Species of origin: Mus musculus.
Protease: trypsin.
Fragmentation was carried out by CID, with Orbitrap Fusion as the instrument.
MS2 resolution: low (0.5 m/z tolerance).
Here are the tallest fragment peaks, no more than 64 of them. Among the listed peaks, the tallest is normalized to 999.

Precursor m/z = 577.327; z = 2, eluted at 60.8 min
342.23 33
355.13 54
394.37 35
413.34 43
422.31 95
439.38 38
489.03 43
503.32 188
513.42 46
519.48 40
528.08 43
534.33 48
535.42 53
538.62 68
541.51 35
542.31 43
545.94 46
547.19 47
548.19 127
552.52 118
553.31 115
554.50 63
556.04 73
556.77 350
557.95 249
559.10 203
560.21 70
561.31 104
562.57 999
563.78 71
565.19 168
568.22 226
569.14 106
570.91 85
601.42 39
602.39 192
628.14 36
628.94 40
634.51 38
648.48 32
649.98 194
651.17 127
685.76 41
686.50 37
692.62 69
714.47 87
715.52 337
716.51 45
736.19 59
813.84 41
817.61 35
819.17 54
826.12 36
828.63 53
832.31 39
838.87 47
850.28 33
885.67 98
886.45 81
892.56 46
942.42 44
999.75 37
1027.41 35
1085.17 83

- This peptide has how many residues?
  11 residues.

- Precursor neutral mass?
  1152.639 Da, found by subtracting 1.00728 from the m/z and multiplying the difference by 2.

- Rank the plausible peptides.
  GPNGLLVYQGK[+8.0142] 99%

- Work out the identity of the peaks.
  422.31: b5-NH3 | 439.38: b5 | 503.32: y4 | 534.33: b6-H2O | 535.42: b6-NH3 | 552.52: b6 | 568.22: precursor-H2O++ | 602.39: y5 | 634.51: b7-NH3 | 715.52: y6 | 716.51: y6 iso1 | 828.63: y7 | 885.67: y8 | 942.42: b9

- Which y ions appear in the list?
  y4, y5, y6, y7 and y8.